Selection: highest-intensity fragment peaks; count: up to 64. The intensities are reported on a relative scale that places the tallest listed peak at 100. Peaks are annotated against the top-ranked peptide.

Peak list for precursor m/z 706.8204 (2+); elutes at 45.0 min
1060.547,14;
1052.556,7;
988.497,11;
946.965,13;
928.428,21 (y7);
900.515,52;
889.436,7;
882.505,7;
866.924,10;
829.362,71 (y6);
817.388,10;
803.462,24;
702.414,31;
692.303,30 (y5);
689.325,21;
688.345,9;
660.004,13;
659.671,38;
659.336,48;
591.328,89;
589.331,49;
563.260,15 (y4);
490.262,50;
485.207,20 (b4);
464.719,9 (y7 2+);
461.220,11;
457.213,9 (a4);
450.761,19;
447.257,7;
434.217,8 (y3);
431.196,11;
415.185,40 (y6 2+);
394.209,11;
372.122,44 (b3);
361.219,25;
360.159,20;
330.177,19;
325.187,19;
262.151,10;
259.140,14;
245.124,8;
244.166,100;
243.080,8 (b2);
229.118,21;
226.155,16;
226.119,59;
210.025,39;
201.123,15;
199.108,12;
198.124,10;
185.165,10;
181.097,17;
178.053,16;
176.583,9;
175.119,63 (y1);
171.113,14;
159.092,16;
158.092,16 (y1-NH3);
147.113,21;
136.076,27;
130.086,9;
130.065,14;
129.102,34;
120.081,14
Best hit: C(+39.99)VELVHEEMQR
Posterior probability: 0.75

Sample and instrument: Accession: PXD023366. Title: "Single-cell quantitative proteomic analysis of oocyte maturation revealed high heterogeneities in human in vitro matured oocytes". Sampled organism(s): Homo sapiens. Conditions of this sample: material: oocyte (single cell); time: germinal vesicle stage; treatment: none (immature). Enzymatic digestion was performed using trypsin. Instrument: Q Exactive HF; fragmentation: HCD.